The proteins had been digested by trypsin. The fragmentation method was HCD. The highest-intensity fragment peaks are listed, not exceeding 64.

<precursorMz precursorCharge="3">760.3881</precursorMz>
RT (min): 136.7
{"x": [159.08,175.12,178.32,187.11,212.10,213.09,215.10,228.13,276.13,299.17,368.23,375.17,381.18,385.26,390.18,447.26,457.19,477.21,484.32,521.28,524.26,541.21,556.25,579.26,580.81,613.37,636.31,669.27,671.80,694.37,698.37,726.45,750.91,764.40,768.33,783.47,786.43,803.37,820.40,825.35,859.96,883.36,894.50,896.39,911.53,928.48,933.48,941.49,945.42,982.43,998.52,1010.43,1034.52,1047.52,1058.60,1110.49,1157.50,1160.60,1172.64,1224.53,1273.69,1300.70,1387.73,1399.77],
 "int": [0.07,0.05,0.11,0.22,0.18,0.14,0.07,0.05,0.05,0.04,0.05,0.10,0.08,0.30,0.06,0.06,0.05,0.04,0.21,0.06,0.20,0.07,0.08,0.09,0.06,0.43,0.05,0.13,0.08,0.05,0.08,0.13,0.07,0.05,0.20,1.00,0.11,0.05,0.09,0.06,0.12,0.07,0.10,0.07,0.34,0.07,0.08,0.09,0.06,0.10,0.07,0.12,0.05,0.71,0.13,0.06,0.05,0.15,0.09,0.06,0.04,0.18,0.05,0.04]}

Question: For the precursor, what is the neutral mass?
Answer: 2278.142 Da, from (m/z − 1.00728) × 3.

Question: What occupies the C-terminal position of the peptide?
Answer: Arginine [R].

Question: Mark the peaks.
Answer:
175.12,y1 +R
521.28,y5
636.31,y6 +D
764.40,y7 +K
1047.52,y10 +PAD
524.26,y10++
1160.60,y11 +L
580.81,y11++
1273.69,y12 +I
1387.73,y13 +N
694.37,y13++
750.91,y14++ +L
786.43,y15++ +A
859.96,y16++ +F
941.49,y17++ +Y
998.52,y18++ +N
698.37,y19+++ +P
159.08,a2
276.13,int. AFG
299.17,int. ALN
375.17,int. PNY

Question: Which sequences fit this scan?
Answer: {"DAPNYFALNILPADKDAFGAR": "99%"}
Apparently also in the isolation window: DVPDPAC(+57.02)QVGANFQGIEVPLR, 3+, precursor 761.38. Ions: b2 215.10, y3 385.26, y4 484.32, y5 613.37, y6 726.45, y7 783.47, b8 883.36, y8 911.53, b9 982.43, y9 1058.60, b11 1110.49, y10 1172.64, b12 1224.53, y12 1300.70, y13 1399.77